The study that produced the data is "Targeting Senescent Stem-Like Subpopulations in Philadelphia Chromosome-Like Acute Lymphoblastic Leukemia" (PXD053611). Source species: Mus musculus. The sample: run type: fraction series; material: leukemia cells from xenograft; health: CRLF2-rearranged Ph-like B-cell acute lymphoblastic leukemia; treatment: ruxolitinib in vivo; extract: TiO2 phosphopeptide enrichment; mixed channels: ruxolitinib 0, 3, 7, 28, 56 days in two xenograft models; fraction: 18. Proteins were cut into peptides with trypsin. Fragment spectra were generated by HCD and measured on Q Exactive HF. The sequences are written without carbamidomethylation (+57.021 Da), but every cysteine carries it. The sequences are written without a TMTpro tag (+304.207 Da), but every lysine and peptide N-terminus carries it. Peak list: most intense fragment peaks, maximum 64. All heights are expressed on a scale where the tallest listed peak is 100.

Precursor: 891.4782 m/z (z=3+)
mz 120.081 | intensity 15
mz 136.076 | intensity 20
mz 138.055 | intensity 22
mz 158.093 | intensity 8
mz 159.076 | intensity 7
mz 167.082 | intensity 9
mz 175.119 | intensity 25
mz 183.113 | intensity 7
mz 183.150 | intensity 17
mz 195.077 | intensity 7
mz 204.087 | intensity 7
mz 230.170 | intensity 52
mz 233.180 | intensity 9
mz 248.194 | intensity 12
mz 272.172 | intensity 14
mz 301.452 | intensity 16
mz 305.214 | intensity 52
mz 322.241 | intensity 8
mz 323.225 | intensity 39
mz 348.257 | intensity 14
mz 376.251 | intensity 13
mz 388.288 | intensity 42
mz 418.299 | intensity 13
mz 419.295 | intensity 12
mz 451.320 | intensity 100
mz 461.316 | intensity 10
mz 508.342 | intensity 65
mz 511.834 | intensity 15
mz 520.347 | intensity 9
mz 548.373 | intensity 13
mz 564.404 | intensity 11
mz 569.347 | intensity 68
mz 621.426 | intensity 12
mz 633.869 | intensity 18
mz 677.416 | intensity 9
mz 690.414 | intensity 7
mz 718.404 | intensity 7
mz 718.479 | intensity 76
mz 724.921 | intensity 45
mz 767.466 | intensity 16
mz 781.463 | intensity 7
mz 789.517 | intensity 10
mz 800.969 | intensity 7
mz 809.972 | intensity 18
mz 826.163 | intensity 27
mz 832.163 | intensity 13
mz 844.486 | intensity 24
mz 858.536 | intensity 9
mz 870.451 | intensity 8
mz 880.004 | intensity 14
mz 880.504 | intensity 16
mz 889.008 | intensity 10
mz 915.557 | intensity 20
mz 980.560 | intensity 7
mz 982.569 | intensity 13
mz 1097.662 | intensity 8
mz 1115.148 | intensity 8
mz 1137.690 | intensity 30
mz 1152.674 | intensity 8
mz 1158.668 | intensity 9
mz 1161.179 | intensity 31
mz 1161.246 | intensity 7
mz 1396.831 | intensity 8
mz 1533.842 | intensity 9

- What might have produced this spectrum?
  RKEDELS[Phospho]IGS[Phospho]APLGK [almost certain, 99%]

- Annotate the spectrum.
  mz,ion
305.214,intact tag
451.320,y1
461.316,b1
508.342,y2
511.834,b3²⁺
569.347,b4²⁺
621.426,y3
633.869,b5²⁺
690.414,b6²⁺
718.479,y4
724.921,b7-H3PO4²⁺
781.463,b8-H3PO4²⁺
789.517,y5
809.972,b9-H3PO4²⁺
858.536,y6-H3PO4
915.557,y7-H3PO4
1137.690,b4

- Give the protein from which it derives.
  Intermembrane lipid transfer protein VPS13B (Vps13b, Q80TY5), residues 992 to 1006.

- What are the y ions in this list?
  y1, y2, y3, y4 and y5.

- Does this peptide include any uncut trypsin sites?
  Cleavage did not occur after R1 and K2; the total is 2.

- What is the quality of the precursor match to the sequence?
  The mass error is -1.5 ppm, as the calculated m/z is 891.4796.